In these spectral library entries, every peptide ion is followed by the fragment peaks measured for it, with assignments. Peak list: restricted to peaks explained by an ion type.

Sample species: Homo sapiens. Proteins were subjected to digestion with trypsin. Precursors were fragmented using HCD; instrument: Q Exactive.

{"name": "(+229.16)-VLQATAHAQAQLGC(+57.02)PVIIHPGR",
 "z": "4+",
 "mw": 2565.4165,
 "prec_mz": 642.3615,
 "mz_values": [133.043,169.134,175.119,197.129,230.170,310.212,312.167,329.193,329.238,442.322,466.252,475.785,511.304,575.333,579.336,610.851,624.392,674.880,692.421,731.419,742.466,759.935,791.490,813.503,888.541,950.562],
 "intensity_values": [279,395,302,278,642,155,244,760,166,157,507,508,352,909,656,999,311,987,831,170,212,251,195,529,538,165],
 "ion": ["Imm-C(cam)","internal-PV-28","y1","internal-PV","whole tag","internal-PVI","y3-17","y3","b1","b2","y4","b7^2+","b8^2+","b9^2+","y5","b10^2+","b4-17","b11^2+","y6","b12^2+","b5","b13^2+","y7","b6","y8","b7"]}
Confidence in the match: 0.99

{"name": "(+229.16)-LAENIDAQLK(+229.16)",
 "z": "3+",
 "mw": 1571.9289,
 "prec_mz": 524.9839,
 "mz_values": [200.103,230.170,315.259,343.255,376.276,414.291,489.360,515.339,543.334,600.392,617.418,629.383,657.377,688.456,770.462,803.482,885.487,956.519],
 "intensity_values": [49,398,87,189,999,323,728,89,485,175,138,146,959,105,96,104,194,47],
 "ion": ["internal-AQ","whole tag","a1","b1","y1","b2","y2","a3","b3","y3-17","y3","a4","b4","y4","b5","y5","b6","b7"]}
Confidence in the match: 0.99

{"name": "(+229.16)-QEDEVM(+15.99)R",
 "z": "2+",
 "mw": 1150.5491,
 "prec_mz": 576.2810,
 "mz_values": [157.109,158.093,175.119,230.171,258.156,330.234,357.224,358.229,486.268,487.272,544.283,574.301,601.295,602.300,703.348,730.340,731.342,802.415,830.413],
 "intensity_values": [19,84,274,229,25,59,75,126,168,170,999,18,22,342,74,50,330,161,111],
 "ion": ["y1-18","y1-17","y1","whole tag","y2-64","a1","y3-64","b1","y4-64","b2","parent-64^2+","a3","y5-64","b3","a4","y6-64","b4","a5","b5"]}
Confidence in the match: 0.98